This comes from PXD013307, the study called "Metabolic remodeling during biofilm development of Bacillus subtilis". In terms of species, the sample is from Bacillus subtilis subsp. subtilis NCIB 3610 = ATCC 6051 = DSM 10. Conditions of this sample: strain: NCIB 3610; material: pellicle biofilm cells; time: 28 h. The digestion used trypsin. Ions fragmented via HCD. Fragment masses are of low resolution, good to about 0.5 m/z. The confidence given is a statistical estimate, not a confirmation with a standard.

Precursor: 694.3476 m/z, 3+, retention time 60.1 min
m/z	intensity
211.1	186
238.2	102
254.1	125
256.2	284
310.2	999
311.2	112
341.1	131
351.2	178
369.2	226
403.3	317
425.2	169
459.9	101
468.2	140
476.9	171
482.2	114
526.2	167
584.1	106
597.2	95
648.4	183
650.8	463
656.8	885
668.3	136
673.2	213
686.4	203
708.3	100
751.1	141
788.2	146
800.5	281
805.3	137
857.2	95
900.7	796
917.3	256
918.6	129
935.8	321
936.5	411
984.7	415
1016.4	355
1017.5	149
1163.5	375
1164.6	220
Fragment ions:
310.2: y2 +YK
425.2: y3 +D
526.2: y4 +T
673.2: y5 +F
788.2: y6 +D
917.3: y7 +E
1016.4: y8 +V
1163.5: y9 +F
650.8: y10(2+) +H
686.4: y11(2+) +A
751.1: y12(2+) +E
800.5: y13(2+) +V
857.2: y14(2+) +L
900.7: y15(2+) +S
935.8: y16(2+) +A
984.7: y17(2+) +P
656.8: y17(3+)
211.1: b2 +IP
369.2: b4 +AS
482.2: b5 +L
918.6: b9
459.9: b9(2+)
351.2: b4-H2O
254.1: a3
1017.5: y8 13C
Shortlist:
1. IPASLVEAHFVEDFTDYK (prob. 99%)
Monoisotopic mass: 2080.0153 Da; Mass error: +2.7 ppm; Bonds covered: 16 of 17; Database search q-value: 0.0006; Protein's organism: Bacillus subtilis; Precursor neutral mass: 2080.021 Da; Peptide ends: one end was not made by the enzyme; Residues whose order the peaks leave open: Y17-K18